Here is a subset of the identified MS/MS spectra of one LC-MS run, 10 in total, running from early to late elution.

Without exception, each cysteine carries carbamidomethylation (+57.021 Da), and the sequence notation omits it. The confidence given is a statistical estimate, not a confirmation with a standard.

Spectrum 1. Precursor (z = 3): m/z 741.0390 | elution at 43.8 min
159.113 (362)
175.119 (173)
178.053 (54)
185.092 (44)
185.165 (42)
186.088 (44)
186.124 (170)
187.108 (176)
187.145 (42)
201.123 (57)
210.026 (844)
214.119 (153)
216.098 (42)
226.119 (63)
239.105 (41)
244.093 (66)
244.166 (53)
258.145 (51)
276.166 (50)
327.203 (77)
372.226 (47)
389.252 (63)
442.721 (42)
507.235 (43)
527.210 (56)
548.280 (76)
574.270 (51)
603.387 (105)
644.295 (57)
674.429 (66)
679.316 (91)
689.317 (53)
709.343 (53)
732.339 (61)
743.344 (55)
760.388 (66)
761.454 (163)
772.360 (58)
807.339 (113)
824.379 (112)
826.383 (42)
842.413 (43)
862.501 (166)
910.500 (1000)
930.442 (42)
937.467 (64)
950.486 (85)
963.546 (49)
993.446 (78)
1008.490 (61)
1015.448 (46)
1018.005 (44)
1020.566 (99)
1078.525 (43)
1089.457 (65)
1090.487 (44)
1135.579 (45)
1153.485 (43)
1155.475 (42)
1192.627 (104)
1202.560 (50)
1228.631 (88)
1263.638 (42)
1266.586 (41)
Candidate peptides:
#1 SVANKTNDQAGDGTTSATILTR | 0.99
Backbone bonds with an ion: 14 of 21 | Precursor neutral mass: 2220.095 Da | Residues the ladder does not order: S1-V2, N4-Q9, T18-I19
Ion assignments:
a2	159.113
y1	175.119
y3-H2O^2	186.124
b2	187.108
internal AGD	244.093
b3	258.145
y2	276.166
y3-NH3	372.226
y3	389.252
y5	603.387
y6	674.429
y7	761.454
y8	862.501
y9	963.546
y20^2	1018.005
y10	1020.566
y11	1135.579
y12	1192.627
y13	1263.638

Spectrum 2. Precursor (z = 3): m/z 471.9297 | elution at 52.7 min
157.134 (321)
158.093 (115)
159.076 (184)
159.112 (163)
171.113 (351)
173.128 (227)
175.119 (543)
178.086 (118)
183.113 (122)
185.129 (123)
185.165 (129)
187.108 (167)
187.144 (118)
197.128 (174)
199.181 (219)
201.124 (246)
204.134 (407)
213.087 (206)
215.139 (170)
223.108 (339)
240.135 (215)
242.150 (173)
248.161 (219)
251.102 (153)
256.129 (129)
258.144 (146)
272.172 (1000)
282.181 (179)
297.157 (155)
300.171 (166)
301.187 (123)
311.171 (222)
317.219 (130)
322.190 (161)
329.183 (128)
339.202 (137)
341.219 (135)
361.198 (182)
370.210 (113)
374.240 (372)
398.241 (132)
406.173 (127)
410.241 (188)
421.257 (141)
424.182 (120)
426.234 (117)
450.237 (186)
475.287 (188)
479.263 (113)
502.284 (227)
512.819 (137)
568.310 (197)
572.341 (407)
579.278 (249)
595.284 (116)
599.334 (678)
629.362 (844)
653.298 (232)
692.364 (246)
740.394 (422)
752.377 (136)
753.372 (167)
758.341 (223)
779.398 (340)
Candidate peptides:
#1 LGASVASAQGPTGLGK | 0.99
Backbone bonds with an ion: 9 of 15 | Precursor neutral mass: 1412.767 Da | Residues the ladder does not order: L1-G2, V5-Q9, G15-K16
Ion assignments:
y3^2	159.112
b2	171.113
y2-NH3	187.108
y2	204.134
internal ASV-H2O	240.135
b3	242.150
internal GPT	256.129
internal ASV	258.144
a4	301.187
b4-H2O	311.171
y3	317.219
b4	329.183
y8-H2O^2	370.210
y4	374.240
b5-H2O	410.241
internal PTGLG	426.234
y5	475.287
b7-H2O	568.310
y6	572.341
y7	629.362
y8-NH3	740.394

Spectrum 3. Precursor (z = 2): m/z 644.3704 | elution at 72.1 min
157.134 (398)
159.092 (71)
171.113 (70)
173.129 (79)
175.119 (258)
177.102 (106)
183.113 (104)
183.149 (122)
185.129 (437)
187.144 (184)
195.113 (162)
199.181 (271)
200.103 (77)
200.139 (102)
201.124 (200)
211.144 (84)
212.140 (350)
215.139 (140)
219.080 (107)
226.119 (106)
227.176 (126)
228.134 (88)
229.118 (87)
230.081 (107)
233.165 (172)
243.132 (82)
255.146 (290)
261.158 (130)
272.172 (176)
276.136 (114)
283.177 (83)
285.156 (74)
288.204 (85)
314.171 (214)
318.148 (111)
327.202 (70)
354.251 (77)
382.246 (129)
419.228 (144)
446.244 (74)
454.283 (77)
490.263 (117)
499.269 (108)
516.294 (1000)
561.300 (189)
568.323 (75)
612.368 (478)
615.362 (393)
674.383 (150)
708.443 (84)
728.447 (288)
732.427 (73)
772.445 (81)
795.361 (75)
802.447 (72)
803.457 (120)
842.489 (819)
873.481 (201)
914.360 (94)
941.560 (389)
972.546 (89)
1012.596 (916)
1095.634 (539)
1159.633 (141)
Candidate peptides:
#1 KM(+15.99)AVNLVPFPR | 0.99
Backbone bonds with an ion: 9 of 10 | Precursor neutral mass: 1286.726 Da | Residues the ladder does not order: P8-F9
Ion assignments:
internal AV	171.113
y1	175.119
internal NL-CO	200.139
b2-CH4SO	212.140
internal M(+15.99)A	219.080
internal NL	228.134
y2-NH3	255.146
y2	272.172
b2	276.136
b3-CH4SO	283.177
internal AVN	285.156
internal M(+15.99)AV	318.148
internal VNL	327.202
b4-CH4SO	382.246
b4	446.244
y4-NH3	499.269
y4	516.294
p-CH4SO^2	612.368
y5	615.362
b7-CH4SO	708.443
y6	728.447
b7	772.445
y7	842.489
y8	941.560
y9	1012.596
y10-CH4SO	1095.634
y10	1159.633

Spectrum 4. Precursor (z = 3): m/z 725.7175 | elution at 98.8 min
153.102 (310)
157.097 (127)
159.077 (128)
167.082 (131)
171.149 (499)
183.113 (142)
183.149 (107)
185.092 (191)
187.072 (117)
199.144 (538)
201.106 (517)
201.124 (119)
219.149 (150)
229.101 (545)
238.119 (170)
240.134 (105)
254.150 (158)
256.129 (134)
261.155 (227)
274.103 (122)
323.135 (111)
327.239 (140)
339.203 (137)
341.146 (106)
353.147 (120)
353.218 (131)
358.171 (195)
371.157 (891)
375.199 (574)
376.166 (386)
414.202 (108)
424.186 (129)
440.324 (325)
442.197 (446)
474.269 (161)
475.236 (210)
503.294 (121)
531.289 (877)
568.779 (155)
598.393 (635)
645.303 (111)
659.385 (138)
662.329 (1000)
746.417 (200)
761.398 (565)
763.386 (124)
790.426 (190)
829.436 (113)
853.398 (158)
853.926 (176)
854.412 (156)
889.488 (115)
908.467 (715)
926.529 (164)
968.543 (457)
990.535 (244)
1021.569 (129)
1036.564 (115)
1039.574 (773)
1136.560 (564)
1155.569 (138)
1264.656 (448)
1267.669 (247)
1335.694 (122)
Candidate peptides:
#1 KVVISAPSADAPMFVMGVNNK | 0.99
Backbone bonds with an ion: 12 of 20 | Precursor neutral mass: 2174.131 Da | Residues the ladder does not order: K1-V3, S5-A6, P7-D10, P12-M13, N20-K21
Ion assignments:
internal GV	157.097
internal SA	159.077
internal PS-H2O	167.082
internal VV-CO	171.149
internal IS-H2O	183.113
internal PS	185.092
internal AD	187.072
internal VV	199.144
internal PM-CO	201.106
internal IS	201.124
internal PM	229.101
internal SAP-H2O	238.119
internal SAP	256.129
y2	261.155
internal SAD	274.103
b3	327.239
y3-NH3	358.171
internal PSAD	371.157
y3	375.199
internal PMF	376.166
b4	440.324
internal PSADA	442.197
y4	474.269
internal PMFV	475.236
y5	531.289
y10^2	568.779
b6	598.393
y6-NH3	645.303
y6	662.329
y7	761.398
y8	908.467
b10	968.543
b11-H2O	1021.569
b11	1039.574
y10	1136.560
b13	1267.669

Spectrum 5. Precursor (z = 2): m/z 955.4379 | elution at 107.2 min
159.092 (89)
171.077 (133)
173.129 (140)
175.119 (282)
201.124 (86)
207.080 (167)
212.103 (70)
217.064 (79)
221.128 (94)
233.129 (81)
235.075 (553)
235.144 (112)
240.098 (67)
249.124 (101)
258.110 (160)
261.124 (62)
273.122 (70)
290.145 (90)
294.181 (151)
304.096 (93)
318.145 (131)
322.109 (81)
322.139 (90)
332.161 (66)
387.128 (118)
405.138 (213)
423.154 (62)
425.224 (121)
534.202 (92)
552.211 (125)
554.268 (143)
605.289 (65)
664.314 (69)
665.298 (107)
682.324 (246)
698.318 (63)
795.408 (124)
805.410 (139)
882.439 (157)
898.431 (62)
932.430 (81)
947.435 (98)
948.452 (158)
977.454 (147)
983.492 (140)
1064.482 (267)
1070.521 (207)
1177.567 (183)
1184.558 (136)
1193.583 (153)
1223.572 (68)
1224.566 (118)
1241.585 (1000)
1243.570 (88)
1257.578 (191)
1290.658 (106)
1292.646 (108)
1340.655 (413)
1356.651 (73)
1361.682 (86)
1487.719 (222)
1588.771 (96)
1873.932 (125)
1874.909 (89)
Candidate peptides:
#1 M(+15.99)SSTFVGNSTSIQEMFK | 0.99
Backbone bonds with an ion: 14 of 16 | Precursor neutral mass: 1908.861 Da | Residues the ladder does not order: M1-S2, F16-K17
Ion assignments:
b2-CH4SO	171.077
internal SI-CO	173.129
internal SI	201.124
a2	207.080
b2-H2O	217.064
internal TF-CO	221.128
b2	235.075
internal TF	249.124
b3-CH4SO	258.110
y2	294.181
b3-H2O	304.096
b3	322.109
b4	423.154
y3	425.224
b5-H2O	552.211
y4	554.268
y5-H2O	664.314
y5-NH3	665.298
y5	682.324
y6	795.408
y7	882.439
y8	983.492
y9	1070.521
y10	1184.558
y11-H2O	1223.572
y11-NH3	1224.566
y11	1241.585
y12	1340.655
y13	1487.719
y14	1588.771

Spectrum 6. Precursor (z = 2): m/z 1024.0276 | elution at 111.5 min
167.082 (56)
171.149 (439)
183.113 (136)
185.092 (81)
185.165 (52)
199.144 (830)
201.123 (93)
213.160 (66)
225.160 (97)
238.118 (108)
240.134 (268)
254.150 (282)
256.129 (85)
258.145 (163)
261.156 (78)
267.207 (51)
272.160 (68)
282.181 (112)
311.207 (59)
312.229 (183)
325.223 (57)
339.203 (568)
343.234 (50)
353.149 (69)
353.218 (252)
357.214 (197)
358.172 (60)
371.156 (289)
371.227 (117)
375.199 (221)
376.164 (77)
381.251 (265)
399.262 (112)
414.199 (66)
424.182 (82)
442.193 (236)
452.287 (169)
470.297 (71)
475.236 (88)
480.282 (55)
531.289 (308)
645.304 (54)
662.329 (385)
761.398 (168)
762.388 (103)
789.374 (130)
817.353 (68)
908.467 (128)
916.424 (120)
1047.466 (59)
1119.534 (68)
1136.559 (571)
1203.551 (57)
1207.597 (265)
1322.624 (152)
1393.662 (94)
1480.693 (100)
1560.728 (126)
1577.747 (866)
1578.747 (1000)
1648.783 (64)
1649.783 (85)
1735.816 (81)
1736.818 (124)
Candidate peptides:
#1 VVISAPSADAPMFVMGVNNK | 0.99
Backbone bonds with an ion: 15 of 19 | Precursor neutral mass: 2046.041 Da | Residues the ladder does not order: P11-M12, G16-V17, N19-K20
Ion assignments:
internal PS-H2O	167.082
a2	171.149
internal IS-H2O	183.113
internal PS	185.092
internal VI-CO	185.165
b2	199.144
internal IS	201.123
internal VI	213.160
internal SAP-H2O	238.118
internal ISA-H2O	254.150
internal SAP	256.129
y2	261.156
internal ISA	272.160
b3	312.229
y3-NH3	358.172
internal PSAD	371.156
internal VISA	371.227
y3	375.199
b4-H2O	381.251
b4	399.262
internal PSADA	442.193
b5-H2O	452.287
b5	470.297
internal PMFV	475.236
y5	531.289
y6-NH3	645.304
y6	662.329
y7	761.398
y15^2	789.374
y8	908.467
y10-NH3	1119.534
y10	1136.559
y11	1207.597
y12	1322.624
y13	1393.662
y14	1480.693
y15-NH3	1560.728
y15	1577.747
y15 iso1	1578.747
y16	1648.783
y16 iso1	1649.783
y17	1735.816
y17 iso1	1736.818

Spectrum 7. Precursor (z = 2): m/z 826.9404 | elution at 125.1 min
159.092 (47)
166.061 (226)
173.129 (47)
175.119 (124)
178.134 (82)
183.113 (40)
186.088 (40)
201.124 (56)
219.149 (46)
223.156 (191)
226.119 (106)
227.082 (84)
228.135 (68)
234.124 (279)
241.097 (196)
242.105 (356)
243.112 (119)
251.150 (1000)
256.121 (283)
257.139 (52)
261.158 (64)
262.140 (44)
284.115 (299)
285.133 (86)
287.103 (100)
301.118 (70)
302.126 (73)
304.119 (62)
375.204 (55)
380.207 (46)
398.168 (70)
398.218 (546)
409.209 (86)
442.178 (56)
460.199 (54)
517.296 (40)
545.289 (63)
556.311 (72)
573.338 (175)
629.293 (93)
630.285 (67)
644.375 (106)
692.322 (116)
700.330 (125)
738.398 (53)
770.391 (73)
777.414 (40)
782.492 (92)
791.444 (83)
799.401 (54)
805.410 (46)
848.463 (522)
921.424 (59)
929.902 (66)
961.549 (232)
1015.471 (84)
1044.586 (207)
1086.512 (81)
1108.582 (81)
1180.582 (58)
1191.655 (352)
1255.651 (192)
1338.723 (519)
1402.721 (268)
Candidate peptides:
#1 LHFFM(+15.99)IGFAPLTSR | 0.99
Backbone bonds with an ion: 10 of 13 | Precursor neutral mass: 1651.866 Da | Residues the ladder does not order: P10-S13
Ion assignments:
y1	175.119
a2	223.156
b2	251.150
internal HF-CO	257.139
internal HF	285.133
b3-H2O	380.207
b3	398.218
internal FFM(+15.99)	442.178
a4	517.296
b4	545.289
y5-NH3	556.311
y5	573.338
y6	644.375
b5	692.322
y13-CH4SO^2	738.398
y13^2	770.391
a6	777.414
y7	791.444
b6	805.410
y8	848.463
y9	961.549
y10-CH4SO	1044.586
y10	1108.582
y11-CH4SO	1191.655
y11	1255.651
y12-CH4SO	1338.723
y12	1402.721

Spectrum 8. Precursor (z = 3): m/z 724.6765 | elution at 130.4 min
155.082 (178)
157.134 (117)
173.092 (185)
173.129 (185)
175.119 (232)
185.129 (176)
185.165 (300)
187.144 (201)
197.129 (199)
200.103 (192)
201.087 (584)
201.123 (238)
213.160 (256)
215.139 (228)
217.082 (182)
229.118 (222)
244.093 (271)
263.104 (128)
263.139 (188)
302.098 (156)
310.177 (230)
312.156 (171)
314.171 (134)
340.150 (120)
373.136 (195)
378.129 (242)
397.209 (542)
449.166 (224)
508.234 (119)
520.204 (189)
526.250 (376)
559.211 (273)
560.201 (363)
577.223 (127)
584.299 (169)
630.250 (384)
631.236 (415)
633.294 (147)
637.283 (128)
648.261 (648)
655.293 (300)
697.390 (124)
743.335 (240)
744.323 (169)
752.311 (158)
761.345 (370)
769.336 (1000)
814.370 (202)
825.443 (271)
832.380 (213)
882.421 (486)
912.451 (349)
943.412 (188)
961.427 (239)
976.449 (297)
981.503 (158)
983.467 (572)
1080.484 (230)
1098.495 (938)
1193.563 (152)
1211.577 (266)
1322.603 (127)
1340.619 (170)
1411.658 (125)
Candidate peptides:
#1 QAFDDAIAELDTLNEESYK | 0.99
Backbone bonds with an ion: 14 of 18 | Precursor neutral mass: 2171.008 Da | Residues the ladder does not order: Q1-A2, F3-D5, Y18-K19
Ion assignments:
internal AI-CO	157.134
internal AE-CO	173.092
internal AI	185.129
internal TL-CO	187.144
internal TL-H2O	197.129
b2	200.103
internal AE	201.087
internal LD-CO	201.123
internal TL	215.139
internal DT	217.082
internal LD	229.118
internal NE	244.093
internal FD	263.104
internal DDA	302.098
y2	310.177
internal IAE	314.171
internal NEE	373.136
internal FDD	378.129
y3	397.209
internal AFDD	449.166
y4	526.250
b5-H2O	559.211
b5-NH3	560.201
b5	577.223
b6-H2O	630.250
b6-NH3	631.236
y5-H2O	637.283
b6	648.261
y5	655.293
b7-H2O	743.335
b7-NH3	744.323
y6-NH3	752.311
b7	761.345
y6	769.336
b8-H2O	814.370
b8	832.380
y7	882.421
b9-H2O	943.412
b9	961.427
y8	983.467
y9-H2O	1080.484
y9	1098.495
y10-H2O	1193.563
y10	1211.577
y11-H2O	1322.603
y11	1340.619
y12	1411.658

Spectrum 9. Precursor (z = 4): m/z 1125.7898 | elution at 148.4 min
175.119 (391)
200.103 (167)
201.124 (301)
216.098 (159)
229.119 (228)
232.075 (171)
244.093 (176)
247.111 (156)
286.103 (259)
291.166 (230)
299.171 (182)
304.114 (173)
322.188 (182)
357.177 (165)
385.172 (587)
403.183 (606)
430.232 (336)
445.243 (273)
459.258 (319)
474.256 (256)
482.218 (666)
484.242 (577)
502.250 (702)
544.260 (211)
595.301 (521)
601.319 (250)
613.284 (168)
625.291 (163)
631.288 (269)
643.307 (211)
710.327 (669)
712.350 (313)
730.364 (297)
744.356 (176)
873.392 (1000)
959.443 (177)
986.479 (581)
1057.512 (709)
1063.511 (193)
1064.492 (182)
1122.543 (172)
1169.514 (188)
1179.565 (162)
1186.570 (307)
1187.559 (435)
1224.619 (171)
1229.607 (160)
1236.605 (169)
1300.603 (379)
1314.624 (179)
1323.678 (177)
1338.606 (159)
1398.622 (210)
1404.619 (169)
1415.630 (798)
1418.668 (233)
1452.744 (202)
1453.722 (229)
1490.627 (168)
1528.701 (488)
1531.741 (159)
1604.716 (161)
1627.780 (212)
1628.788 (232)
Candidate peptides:
#1 VSDTVVEPYNATLSVHQLVENSDEVM(+15.99)VIDNEALYDICFR | 0.90
Backbone bonds with an ion: 17 of 38 | Precursor neutral mass: 4499.130 Da | Residues the ladder does not order: V1-T4, P8-M26
Ion assignments:
y1	175.119
internal TV	201.124
internal EN-CO	216.098
internal VE	229.119
internal EN	244.093
internal VM(+15.99)	247.111
internal SDT-H2O	286.103
internal SDT	304.114
y2	322.188
b4-H2O	385.172
b4	403.183
a5	474.256
y3	482.218
b5-H2O	484.242
b5	502.250
y4	595.301
b6	601.319
y5	710.327
b7-H2O	712.350
b7	730.364
y6	873.392
y7	986.479
y8	1057.512
y9-NH3	1169.514
y9	1186.570
y10	1300.603
y11	1415.630
y12	1528.701
y13	1627.780
y13 iso1	1628.788

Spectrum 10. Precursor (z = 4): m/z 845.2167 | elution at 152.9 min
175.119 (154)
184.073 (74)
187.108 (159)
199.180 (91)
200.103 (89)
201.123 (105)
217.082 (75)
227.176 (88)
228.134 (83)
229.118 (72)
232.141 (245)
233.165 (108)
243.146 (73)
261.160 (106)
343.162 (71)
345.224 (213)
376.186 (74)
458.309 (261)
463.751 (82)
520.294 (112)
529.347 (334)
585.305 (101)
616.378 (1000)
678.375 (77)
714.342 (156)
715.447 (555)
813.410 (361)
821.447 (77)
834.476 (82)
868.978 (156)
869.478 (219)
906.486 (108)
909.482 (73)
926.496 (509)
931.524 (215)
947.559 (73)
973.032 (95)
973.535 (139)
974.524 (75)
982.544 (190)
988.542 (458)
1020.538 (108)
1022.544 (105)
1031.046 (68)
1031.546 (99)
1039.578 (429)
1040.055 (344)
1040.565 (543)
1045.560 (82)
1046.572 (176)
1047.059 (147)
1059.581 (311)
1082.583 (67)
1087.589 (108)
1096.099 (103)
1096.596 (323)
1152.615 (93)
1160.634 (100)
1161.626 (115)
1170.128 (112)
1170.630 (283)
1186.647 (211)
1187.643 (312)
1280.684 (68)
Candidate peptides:
#1 DVNKQEVLLFIDNIFRFVQAGSEVSALLGR | 0.99
Backbone bonds with an ion: 22 of 29 | Precursor neutral mass: 3376.838 Da | Residues the ladder does not order: D1-Q5, N13-I14, F15-R16, S22-E23
Ion assignments:
y1	175.119
a2	187.108
internal LL-CO	199.180
internal QA	200.103
internal EV-CO	201.123
internal SE	217.082
internal LL	227.176
internal NI	228.134
internal EV	229.118
y2	232.141
internal LF-CO	233.165
internal NK	243.146
internal LF	261.160
internal IDN	343.162
y3	345.224
internal FID	376.186
y4	458.309
b8^2	463.751
b9^2	520.294
y5	529.347
b5	585.305
y6	616.378
b6	714.342
y7	715.447
b7	813.410
b14^2	821.447
y16^2	868.978
y16^2 iso1	869.478
b8	926.496
y9	931.524
b16^2	973.032
y18-H2O^2	973.535
y18^2	982.544
y10	988.542
b9-NH3	1022.544
y19-H2O^2	1031.046
y19-NH3^2	1031.546
b9	1039.578
y19^2	1040.055
y19^2 iso1	1040.565
b17^2	1046.572
y11	1059.581
b18-NH3^2	1087.589
b18^2	1096.099
y20^2	1096.596
y21-NH3^2	1161.626
y21^2	1170.128
y21^2 iso1	1170.630
b10	1186.647
y12	1187.643

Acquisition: Digestion protease: trypsin. The mass spectrometer used for acquisition was Q Exactive.